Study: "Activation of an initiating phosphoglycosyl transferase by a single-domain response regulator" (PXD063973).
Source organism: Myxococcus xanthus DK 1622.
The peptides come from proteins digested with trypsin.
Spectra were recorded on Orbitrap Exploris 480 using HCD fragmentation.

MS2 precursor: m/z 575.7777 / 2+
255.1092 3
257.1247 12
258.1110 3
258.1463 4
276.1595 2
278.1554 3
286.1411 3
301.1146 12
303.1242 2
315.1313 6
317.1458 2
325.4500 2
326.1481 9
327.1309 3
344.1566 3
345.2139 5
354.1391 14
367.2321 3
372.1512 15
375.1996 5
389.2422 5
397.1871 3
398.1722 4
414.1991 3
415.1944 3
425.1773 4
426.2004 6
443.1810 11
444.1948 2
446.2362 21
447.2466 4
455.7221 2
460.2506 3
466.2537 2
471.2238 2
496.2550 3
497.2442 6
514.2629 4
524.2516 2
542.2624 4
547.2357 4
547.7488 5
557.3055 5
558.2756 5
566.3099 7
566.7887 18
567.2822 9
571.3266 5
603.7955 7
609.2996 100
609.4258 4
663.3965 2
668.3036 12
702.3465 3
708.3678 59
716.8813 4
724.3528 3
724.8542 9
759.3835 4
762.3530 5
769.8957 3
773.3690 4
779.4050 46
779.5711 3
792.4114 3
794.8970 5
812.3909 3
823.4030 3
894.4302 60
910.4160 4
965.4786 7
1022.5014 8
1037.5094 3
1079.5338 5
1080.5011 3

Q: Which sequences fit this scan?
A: AGGADAVYAEAR (secure, 99%)

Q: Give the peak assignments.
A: 609.2996 y5, 894.4302 y8, 708.3678 y6, 779.4050 y7, 446.2362 y4, 372.1512 b5, 354.1391 b5-H2O, 257.1247 b4, 301.1146 internal-GGAD, 965.4786 y9, 315.1313 internal-GADA, 375.1996 y3, 514.2629 a7, 542.2624 b7, 425.1773 b6-H2O, 286.1411 internal-DAV, 258.1110 internal-ADA, 344.1566 a5, 524.2516 b7-H2O